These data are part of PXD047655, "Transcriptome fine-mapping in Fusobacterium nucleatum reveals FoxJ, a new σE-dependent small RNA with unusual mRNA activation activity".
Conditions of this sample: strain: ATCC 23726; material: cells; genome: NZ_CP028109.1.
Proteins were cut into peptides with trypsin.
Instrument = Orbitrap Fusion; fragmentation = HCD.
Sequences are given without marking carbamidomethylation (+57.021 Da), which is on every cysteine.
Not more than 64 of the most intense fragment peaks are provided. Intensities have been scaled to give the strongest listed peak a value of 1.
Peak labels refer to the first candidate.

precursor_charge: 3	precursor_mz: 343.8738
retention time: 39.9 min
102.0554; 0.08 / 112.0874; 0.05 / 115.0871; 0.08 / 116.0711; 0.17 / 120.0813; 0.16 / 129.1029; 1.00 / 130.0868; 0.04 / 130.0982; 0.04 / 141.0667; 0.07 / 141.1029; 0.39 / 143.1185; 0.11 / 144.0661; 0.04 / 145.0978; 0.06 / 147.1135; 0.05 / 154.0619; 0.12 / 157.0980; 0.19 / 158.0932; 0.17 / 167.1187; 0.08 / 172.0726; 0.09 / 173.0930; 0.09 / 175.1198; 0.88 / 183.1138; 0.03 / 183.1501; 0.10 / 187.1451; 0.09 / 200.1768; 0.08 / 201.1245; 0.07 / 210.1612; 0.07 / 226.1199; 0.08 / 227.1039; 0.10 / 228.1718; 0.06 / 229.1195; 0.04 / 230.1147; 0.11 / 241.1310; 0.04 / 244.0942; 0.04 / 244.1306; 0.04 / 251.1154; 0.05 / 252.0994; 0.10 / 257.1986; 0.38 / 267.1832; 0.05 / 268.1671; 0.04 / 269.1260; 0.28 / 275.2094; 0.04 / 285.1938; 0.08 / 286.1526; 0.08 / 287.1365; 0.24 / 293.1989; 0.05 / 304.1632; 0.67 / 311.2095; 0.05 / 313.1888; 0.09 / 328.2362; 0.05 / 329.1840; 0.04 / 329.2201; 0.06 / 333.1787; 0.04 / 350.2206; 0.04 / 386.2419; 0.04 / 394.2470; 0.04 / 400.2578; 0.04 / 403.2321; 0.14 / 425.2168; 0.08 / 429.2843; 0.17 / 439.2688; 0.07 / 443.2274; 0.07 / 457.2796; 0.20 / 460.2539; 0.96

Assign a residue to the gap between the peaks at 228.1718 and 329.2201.
Difference 101.0483, in line with threonine (T) (residue mass 101.0477).

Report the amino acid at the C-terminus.
That is arginine (R).

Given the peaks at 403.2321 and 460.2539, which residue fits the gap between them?
Observed 57.0218, residue mass 57.0215, matched to glycine (G).

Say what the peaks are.
mz,ion
175.1198,y(1) +R
304.1632,y(2) +E
403.2321,y(3) +V
460.2539,y(4) +G
228.1718,b(2) +KV
329.2201,b(3) +T
400.2578,b(4) +A
457.2796,b(5) +G
158.0932,y(1)-NH3
286.1526,y(2)-H2O
287.1365,y(2)-NH3
443.2274,y(4)-NH3
210.1612,b(2)-H2O
311.2095,b(3)-H2O
439.2688,b(5)-H2O
200.1768,a(2)
429.2843,a(5)
129.1029,internal GV-CO
145.0978,internal TA-CO
157.0980,internal GV
173.0930,internal TA
183.1138,internal VT-H2O
201.1245,internal VT
229.1195,internal VE
230.1147,internal TAG
329.1840,internal VTAG
102.0554,imm E
112.0874,imm R-NH3

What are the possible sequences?
KVTAGIGVER, 0.99

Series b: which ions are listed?
b2, b3, b4 and b5.

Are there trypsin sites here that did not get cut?
1, on the C-terminal side of K1.

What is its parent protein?
Large ribosomal subunit protein bL19 (rplS, Q8RG80), residues 64 to 73.

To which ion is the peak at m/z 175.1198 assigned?
m/z 175.1198: y(1), the last residue (R), charge 1+.